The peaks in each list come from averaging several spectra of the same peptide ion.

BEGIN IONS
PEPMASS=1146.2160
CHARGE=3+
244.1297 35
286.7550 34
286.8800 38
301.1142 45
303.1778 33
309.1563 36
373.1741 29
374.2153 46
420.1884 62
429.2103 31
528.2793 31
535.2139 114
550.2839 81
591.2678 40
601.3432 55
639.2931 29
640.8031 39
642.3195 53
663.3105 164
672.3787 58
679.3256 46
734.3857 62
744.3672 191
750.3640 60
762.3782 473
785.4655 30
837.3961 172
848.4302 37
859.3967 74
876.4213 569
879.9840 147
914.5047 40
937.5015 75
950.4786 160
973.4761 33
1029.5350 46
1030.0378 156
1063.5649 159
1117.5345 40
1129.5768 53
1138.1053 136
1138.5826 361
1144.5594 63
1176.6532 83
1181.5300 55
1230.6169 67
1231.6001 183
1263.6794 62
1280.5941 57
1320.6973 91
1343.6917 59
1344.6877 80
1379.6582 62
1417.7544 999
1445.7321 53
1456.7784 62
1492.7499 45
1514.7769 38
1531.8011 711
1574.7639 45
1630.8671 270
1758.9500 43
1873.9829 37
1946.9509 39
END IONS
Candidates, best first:
1) YAGQDKVNPGSIILSAEM[Oxidation]M[Oxidation]LRHMGWTEAADL: unlikely
2) YAGQDKVNPGSIILSAEMM[Oxidation]LRHM[Oxidation]GWTEAADL: unlikely
3) YAGQDKVNPGSIILSAEM[Oxidation]MLRHM[Oxidation]GWTEAADL: unlikely
Same sequence; the site is what is uncertain.
Marked peaks, taking the likeliest candidate:
b8 876.4213
b7 762.3782
b7-18 744.3672
b6 663.3105
b5 535.2139
b13 13C 1344.6877
b8-17 859.3967
b12 1230.6169
b4 420.1884
a7 734.3857
b14 1456.7784
b13 1343.6917
GQD internal 301.1142
b11 1117.5345
a8 848.4302
b9 973.4761
GQDK internal 429.2103
TEAA internal 373.1741

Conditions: Taxon: Escherichia coli. MS/MS fragmentation: HCD.